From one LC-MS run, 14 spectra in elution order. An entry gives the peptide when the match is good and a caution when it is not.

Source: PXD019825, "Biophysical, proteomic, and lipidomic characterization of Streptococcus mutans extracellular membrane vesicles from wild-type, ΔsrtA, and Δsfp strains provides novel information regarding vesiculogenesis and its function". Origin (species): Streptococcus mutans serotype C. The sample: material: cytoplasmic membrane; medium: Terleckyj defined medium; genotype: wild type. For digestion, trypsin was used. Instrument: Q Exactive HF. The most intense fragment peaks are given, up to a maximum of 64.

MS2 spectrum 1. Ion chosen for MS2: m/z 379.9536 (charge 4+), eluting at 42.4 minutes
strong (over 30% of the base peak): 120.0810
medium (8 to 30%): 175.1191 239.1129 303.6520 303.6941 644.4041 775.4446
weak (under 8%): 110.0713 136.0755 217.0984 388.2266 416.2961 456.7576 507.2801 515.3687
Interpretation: FNELTHMEVLKR, confident
Explained intensity: 82% | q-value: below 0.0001
Interpreted peaks: 110.0713 -> H immonium; 120.0810 -> F immonium; 175.1191 -> y1+; 239.1129 -> internal-TH; 388.2266 -> y6++; 416.2961 -> y3+; 456.7576 -> y7++; 507.2801 -> y8++; 515.3687 -> y4+; 644.4041 -> y5+; 775.4446 -> y6+

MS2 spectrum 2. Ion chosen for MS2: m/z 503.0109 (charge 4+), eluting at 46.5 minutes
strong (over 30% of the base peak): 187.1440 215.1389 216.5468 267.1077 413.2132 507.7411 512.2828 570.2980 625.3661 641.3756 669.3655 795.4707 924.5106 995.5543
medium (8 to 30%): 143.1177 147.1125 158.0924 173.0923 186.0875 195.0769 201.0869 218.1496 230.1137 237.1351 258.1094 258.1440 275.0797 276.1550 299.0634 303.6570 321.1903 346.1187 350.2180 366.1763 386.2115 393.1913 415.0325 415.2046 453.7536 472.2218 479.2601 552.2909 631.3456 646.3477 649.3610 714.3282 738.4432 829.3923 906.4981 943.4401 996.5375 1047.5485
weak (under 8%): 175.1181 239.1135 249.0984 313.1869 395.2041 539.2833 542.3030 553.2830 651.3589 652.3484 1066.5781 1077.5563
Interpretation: TQRPSVC(cam)NAAEGLLVHEK, confident
Explained intensity: 75% | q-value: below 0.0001
Interpreted peaks: 147.1125 -> y1+; 158.0924 -> internal-NA-CO; 173.0923 -> internal-AE-CO; 186.0875 -> internal-NA; 201.0869 -> internal-AE; 230.1137 -> b2+; 237.1351 -> internal-VH; 239.1135 -> internal-HE-CO; 249.0984 -> internal-HE-H2O; 258.1094 -> internal-AEG; 258.1440 -> y2-H2O+; 267.1077 -> internal-HE; 275.0797 -> internal-C(cam)N; 276.1550 -> y2+; 313.1869 -> y5++; 346.1187 -> internal-C(cam)NA; 350.2180 -> internal-LVH; 366.1763 -> internal-VHE; 386.2115 -> b3+; 395.2041 -> y3-H2O+; 413.2132 -> y3+; 415.2046 -> b7++; 453.7536 -> y8-H2O++; 472.2218 -> b8++; 479.2601 -> internal-LVHE; 507.7411 -> b9++; 512.2828 -> y4+; 542.3030 -> a5+; 552.2909 -> b5-H2O+; 570.2980 -> b5+; 625.3661 -> y5+; 641.3756 -> a6+; 651.3589 -> b6-H2O+; 652.3484 -> b6-NH3+; 669.3655 -> b6+; 738.4432 -> y6+; 795.4707 -> y7+; 829.3923 -> b7+; 906.4981 -> y8-H2O+; 924.5106 -> y8+; 943.4401 -> b8+; 995.5543 -> y9+; 1066.5781 -> y10+

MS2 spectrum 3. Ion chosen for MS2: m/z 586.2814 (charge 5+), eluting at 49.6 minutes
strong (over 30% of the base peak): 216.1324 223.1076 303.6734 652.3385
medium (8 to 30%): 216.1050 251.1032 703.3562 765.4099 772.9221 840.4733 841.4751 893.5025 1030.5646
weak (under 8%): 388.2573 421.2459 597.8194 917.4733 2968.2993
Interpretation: SYVDSNDANKTVNNPDYHKVYDQIK, fairly confident
Explained intensity: 49% | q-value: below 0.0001
Interpreted peaks: 223.1076 -> a2+; 251.1032 -> b2+; 388.2573 -> y3+; 703.3562 -> y11++; 765.4099 -> y6+; 893.5025 -> y7+; 917.4733 -> y15++; 1030.5646 -> y8+

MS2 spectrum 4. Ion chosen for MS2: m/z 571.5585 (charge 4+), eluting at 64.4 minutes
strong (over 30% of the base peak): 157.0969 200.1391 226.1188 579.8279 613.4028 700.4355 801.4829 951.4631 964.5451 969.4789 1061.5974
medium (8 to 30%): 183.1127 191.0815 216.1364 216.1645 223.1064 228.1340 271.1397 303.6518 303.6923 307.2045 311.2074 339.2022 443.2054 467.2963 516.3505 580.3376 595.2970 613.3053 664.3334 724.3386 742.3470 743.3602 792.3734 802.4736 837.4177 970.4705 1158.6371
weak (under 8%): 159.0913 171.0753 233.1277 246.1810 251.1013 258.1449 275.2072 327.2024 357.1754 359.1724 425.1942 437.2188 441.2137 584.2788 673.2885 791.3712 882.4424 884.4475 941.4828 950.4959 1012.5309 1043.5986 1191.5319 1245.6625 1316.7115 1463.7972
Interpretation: GVNIEAVHFASPPYTSPGALKK, confident
Explained intensity: 55% | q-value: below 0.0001
Interpreted peaks: 157.0969 -> b2+; 200.1391 -> internal-NI-CO; 226.1188 -> internal-PGA; 228.1340 -> internal-NI; 271.1397 -> b3+; 275.2072 -> y2+; 307.2045 -> y6++; 327.2024 -> internal-VNI; 339.2022 -> internal-PGAL; 357.1754 -> internal-NIE; 443.2054 -> internal-HFAS; 467.2963 -> internal-PGALK; 516.3505 -> y5+; 579.8279 -> y11++; 613.4028 -> y6+; 700.4355 -> y7+; 801.4829 -> y8+; 950.4959 -> y18++; 964.5451 -> y9+; 1061.5974 -> y10+; 1316.7115 -> y13+; 1463.7972 -> y14+

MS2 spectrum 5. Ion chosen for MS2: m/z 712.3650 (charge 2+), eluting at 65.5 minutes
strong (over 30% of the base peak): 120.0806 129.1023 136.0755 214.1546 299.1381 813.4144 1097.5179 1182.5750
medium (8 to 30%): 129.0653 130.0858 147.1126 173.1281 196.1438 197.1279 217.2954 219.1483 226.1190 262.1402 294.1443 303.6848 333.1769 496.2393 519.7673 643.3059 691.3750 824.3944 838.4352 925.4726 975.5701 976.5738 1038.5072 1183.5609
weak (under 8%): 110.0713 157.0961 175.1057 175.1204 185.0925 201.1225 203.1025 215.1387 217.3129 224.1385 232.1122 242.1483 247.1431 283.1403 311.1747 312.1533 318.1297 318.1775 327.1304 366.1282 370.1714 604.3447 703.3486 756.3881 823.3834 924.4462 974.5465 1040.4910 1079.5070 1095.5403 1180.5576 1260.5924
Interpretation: QISGPQGLFYADK, confident
Explained intensity: 55% | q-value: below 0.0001
Interpreted peaks: 120.0806 -> F immonium; 129.1023 -> y1-H2O+; 130.0858 -> y1-NH3+; 136.0755 -> Y immonium; 147.1126 -> y1+; 173.1281 -> internal-IS-CO; 201.1225 -> internal-IS; 214.1546 -> a2+; 224.1385 -> b2-H2O+; 226.1190 -> internal-PQ; 242.1483 -> b2+; 262.1402 -> y2+; 283.1403 -> internal-GPQ; 311.1747 -> b3-H2O+; 312.1533 -> b3-NH3+; 333.1769 -> y3+; 370.1714 -> internal-SGPQ; 496.2393 -> y4+; 519.7673 -> y9++; 643.3059 -> y5+; 703.3486 -> precursor-H2O++; 756.3881 -> y6+; 813.4144 -> y7+; 924.4462 -> y8-NH3+; 1038.5072 -> y9+; 1095.5403 -> y10+; 1182.5750 -> y11+; 1260.5924 -> b12-NH3+
Probably co-isolated: YYGDSFSSALASR/2 at m/z 712.33, with 175.1204 -> y1+; 327.1304 -> b2+; 691.3750 -> y7+; 838.4352 -> y8+; 925.4726 -> y9+; 1040.4910 -> y10+; 1097.5179 -> y11+

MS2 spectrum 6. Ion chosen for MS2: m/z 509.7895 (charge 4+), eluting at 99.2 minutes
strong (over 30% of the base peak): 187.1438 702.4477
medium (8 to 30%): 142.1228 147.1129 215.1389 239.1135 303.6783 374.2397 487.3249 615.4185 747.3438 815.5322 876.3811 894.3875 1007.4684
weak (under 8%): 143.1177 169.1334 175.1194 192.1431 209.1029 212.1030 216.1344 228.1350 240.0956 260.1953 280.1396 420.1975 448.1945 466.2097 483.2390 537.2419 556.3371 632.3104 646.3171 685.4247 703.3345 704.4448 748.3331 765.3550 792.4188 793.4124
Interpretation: TIEQAHALDEILSKLNLK, fairly confident
Explained intensity: 57% | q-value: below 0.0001
Interpreted peaks: 147.1129 -> y1+; 187.1438 -> a2+; 209.1029 -> internal-AH; 215.1389 -> b2+; 216.1344 -> internal-SK; 228.1350 -> internal-LN; 260.1953 -> y2+; 280.1396 -> internal-AHA; 374.2397 -> y3+; 487.3249 -> y4+; 615.4185 -> y5+; 685.4247 -> y6-NH3+; 702.4477 -> y6+; 815.5322 -> y7+

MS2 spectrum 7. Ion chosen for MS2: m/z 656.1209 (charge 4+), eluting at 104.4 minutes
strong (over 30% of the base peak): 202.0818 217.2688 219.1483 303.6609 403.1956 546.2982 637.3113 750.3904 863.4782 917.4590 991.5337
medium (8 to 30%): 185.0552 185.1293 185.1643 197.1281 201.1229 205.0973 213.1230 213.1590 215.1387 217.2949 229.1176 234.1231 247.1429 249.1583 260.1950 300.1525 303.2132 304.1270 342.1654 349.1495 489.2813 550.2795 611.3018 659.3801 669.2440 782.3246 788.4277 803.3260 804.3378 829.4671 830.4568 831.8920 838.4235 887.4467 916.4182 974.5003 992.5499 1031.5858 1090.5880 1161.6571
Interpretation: SNFVLASSLKEVGKAVQLISTNTSK, fairly confident
Explained intensity: 34% | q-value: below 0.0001
Interpreted peaks: 185.0552 -> b2-NH3+; 202.0818 -> b2+; 349.1495 -> b3+; 550.2795 -> y5+; 637.3113 -> y6+; 750.3904 -> y7+; 863.4782 -> y8+; 974.5003 -> y9-NH3+; 991.5337 -> y9+; 1090.5880 -> y10+; 1161.6571 -> y11+

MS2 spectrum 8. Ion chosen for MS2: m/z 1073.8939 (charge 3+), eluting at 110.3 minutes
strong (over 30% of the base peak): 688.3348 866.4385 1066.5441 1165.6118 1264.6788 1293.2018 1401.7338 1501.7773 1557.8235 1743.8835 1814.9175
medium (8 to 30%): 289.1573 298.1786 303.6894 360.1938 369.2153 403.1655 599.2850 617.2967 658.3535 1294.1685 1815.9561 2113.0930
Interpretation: TLTATM(ox)PVYLNALAGEGVHVVTVNEYLATR, fairly confident
Explained intensity: 63% | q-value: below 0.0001
Interpreted peaks: 298.1786 -> b3-H2O+; 369.2153 -> b4-H2O+; 617.2967 -> b6-H2O+; 658.3535 -> internal-PVYLNA; 866.4385 -> y7+; 1066.5441 -> y9+; 1165.6118 -> y10+; 1264.6788 -> y11+; 1401.7338 -> y12+; 1557.8235 -> y14+; 1743.8835 -> y16+; 1814.9175 -> y17+; 2113.0930 -> y20+

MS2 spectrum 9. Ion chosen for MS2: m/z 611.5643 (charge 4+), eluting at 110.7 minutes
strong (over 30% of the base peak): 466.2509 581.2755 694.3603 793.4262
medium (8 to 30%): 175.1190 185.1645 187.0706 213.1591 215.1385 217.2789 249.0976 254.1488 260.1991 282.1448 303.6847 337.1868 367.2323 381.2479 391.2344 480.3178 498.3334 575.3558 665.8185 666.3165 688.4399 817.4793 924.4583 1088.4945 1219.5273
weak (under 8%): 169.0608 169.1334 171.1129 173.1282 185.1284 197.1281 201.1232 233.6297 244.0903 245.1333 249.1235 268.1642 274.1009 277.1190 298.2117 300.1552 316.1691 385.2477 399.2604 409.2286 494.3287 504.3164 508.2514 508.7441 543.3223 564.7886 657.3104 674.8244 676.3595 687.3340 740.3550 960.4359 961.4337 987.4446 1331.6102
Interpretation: QHIISHTESISDMFELAIMLK, fairly confident
Explained intensity: 22% | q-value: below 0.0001
Interpreted peaks: 249.0976 -> b2-NH3+; 260.1991 -> y2+; 298.2117 -> internal-LAI; 316.1691 -> internal-AIM; 391.2344 -> y3+; 504.3164 -> y4+; 508.2514 -> b9-H2O++; 508.7441 -> b9-NH3++; 564.7886 -> b10-H2O++; 575.3558 -> y5+; 665.8185 -> b12-H2O++; 666.3165 -> b12-NH3++; 674.8244 -> b12++; 688.4399 -> y6+; 740.3550 -> b13++; 817.4793 -> y7+; 924.4583 -> y16-NH3++; 1331.6102 -> b12-NH3+
Probably co-isolated: EGLMTTIHAYTGDQMVLDGPHR/4 at m/z 611.29, with 175.1190 -> y1+; 187.0706 -> b2+; 300.1552 -> b3+; 409.2286 -> y3+; 466.2509 -> y4+; 581.2755 -> y5+; 694.3603 -> y6+; 793.4262 -> y7+

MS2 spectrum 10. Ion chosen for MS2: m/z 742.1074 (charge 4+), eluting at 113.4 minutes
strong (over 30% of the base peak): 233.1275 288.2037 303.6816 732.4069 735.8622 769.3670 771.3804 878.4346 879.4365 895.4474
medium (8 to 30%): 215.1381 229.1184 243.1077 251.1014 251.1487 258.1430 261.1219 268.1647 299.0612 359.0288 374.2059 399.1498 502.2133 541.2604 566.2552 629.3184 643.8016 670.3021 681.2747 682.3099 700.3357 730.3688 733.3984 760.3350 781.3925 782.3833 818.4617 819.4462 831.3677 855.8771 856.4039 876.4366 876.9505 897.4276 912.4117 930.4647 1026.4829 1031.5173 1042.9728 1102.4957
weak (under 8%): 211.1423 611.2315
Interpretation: TGDLDPAVIPYLMDNTEDFKTPEDIR, fairly confident
Explained intensity: 18% | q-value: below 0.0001
Interpreted peaks: 288.2037 -> y2+; 502.2133 -> b5+; 629.3184 -> y5+; 670.3021 -> b7+; 730.3688 -> y6+; 769.3670 -> b8+; 855.8771 -> y14++; 912.4117 -> y15++

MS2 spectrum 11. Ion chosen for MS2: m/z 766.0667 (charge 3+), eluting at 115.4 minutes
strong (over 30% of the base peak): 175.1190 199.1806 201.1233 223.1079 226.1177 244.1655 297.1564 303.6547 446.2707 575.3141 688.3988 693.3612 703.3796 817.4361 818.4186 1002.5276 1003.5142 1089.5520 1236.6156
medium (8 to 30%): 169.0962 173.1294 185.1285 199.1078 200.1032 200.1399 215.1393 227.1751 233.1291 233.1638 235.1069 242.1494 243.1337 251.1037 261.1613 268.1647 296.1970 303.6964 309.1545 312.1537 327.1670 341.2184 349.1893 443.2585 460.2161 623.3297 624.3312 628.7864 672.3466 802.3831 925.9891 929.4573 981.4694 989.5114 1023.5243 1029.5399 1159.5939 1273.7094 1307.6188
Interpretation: IISISGDGGFLFSGQELETAVR, fairly confident
Explained intensity: 35% | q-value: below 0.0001
Interpreted peaks: 175.1190 -> y1+; 199.1806 -> a2+; 227.1751 -> b2+; 296.1970 -> b3-H2O+; 446.2707 -> y4+; 575.3141 -> y5+; 688.3988 -> y6+; 817.4361 -> y7+; 1002.5276 -> y9+; 1089.5520 -> y10+; 1236.6156 -> y11+

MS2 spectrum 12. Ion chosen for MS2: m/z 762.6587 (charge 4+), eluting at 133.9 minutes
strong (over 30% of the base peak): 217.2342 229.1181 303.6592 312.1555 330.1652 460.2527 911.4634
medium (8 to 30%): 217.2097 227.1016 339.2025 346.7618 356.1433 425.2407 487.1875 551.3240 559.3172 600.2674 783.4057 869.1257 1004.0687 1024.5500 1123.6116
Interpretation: DLTIPEEMLLAAKEEGIAVLQSHVPTSR, fairly confident
Explained intensity: 78% | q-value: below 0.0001
Interpreted peaks: 227.1016 -> internal-PE; 229.1181 -> b2+; 312.1555 -> b3-H2O+; 330.1652 -> b3+; 356.1433 -> internal-PEE; 425.2407 -> b4-H2O+; 460.2527 -> y4+; 487.1875 -> internal-PEEM; 559.3172 -> y5+; 600.2674 -> internal-PEEML; 783.4057 -> y7+; 869.1257 -> y24+++; 911.4634 -> y8+; 1024.5500 -> y9+; 1123.6116 -> y10+

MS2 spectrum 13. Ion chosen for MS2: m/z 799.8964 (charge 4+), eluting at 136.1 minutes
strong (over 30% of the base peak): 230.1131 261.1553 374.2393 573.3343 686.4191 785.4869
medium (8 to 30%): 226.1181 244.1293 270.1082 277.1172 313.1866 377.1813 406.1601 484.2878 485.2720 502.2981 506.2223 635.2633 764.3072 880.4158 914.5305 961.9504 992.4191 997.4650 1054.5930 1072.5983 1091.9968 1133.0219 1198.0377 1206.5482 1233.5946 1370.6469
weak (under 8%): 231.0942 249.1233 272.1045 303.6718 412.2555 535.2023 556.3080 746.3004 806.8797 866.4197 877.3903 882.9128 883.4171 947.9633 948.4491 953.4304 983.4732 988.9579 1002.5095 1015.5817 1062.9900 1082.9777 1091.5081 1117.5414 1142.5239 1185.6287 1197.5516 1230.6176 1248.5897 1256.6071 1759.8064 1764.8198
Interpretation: TQFEEELDKLHNQFYAMGTEVLAQINK, confident
Explained intensity: 84% | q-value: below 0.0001
Interpreted peaks: 230.1131 -> b2+; 244.1293 -> y2-NH3+; 249.1233 -> internal-FE-CO; 261.1553 -> y2+; 277.1172 -> internal-FE; 313.1866 -> internal-LAQ; 374.2393 -> y3+; 377.1813 -> b3+; 406.1601 -> internal-FEE; 412.2555 -> internal-VLAQ; 484.2878 -> y4-H2O+; 485.2720 -> y4-NH3+; 502.2981 -> y4+; 506.2223 -> b4+; 535.2023 -> internal-FEEE; 556.3080 -> y5-NH3+; 573.3343 -> y5+; 635.2633 -> b5+; 686.4191 -> y6+; 746.3004 -> b6-H2O+; 764.3072 -> b6+; 785.4869 -> y7+; 806.8797 -> b13++; 877.3903 -> b7+; 880.4158 -> b14++; 914.5305 -> y8+; 953.4304 -> b15-NH3++; 961.9504 -> b15++; 988.9579 -> b16-NH3++; 992.4191 -> b8+; 997.4650 -> b16++; 1015.5817 -> y9+; 1054.5930 -> y10-H2O+; 1062.9900 -> b17++; 1072.5983 -> y10+; 1082.9777 -> b18-NH3++; 1091.5081 -> b18++; 1133.0219 -> b19-H2O++; 1185.6287 -> y11-H2O+; 1198.0377 -> b20-NH3++; 1206.5482 -> b20++; 1233.5946 -> b10+; 1370.6469 -> b11+

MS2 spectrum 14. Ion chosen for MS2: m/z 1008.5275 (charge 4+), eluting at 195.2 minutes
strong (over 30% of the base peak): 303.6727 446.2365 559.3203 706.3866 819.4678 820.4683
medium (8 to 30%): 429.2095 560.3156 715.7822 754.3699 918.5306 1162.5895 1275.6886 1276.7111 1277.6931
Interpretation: TIINNYSEDASVLISTHLISDIEQVLDEVIFINQGK, tentative
Interpreted peaks: 429.2095 -> y4-NH3+; 446.2365 -> y4+; 559.3203 -> y5+; 706.3866 -> y6+; 819.4678 -> y7+; 820.4683 -> y7+ iso1; 918.5306 -> y8+; 1162.5895 -> y10+; 1275.6886 -> y11+